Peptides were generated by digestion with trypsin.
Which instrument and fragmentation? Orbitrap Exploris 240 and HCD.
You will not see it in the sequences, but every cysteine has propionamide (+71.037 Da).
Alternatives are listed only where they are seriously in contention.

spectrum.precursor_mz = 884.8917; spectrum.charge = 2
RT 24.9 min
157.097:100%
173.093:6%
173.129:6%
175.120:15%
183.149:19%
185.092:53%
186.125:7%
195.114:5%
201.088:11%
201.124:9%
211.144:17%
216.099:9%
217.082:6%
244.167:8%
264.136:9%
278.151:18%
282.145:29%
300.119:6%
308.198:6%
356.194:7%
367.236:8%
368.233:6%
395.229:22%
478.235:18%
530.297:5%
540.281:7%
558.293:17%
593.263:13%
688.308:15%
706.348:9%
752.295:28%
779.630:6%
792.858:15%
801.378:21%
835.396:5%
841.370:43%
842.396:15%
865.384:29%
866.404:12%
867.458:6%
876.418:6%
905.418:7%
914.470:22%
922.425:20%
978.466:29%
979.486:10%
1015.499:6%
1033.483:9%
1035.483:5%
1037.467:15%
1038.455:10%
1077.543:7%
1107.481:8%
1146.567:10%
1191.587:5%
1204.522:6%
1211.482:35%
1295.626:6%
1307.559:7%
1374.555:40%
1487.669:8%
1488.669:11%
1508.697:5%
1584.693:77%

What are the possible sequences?
SPPLYCDSEIDAEMK 99%

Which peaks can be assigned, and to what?
mz,ion
157.097,a2
173.093,internal AE-CO
183.149,internal PL-CO
185.092,b2
195.114,internal PP
201.088,internal AE
211.144,internal PL
217.082,internal SE
264.136,b3-H2O
278.151,y2
282.145,b3
308.198,internal PPL
367.236,a4
395.229,b4
478.235,y4
530.297,a5
540.281,b5-H2O
558.293,b5
593.263,y5
706.348,y6
792.858,y13++
835.396,y7
841.370,y14++
922.425,y8
1211.482,y10
1374.555,y11
1584.693,y13

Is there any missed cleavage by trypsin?
None present.

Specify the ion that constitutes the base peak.
m/z 157.097: a2, the first 2 residues (SP), charge 1+, minus CO.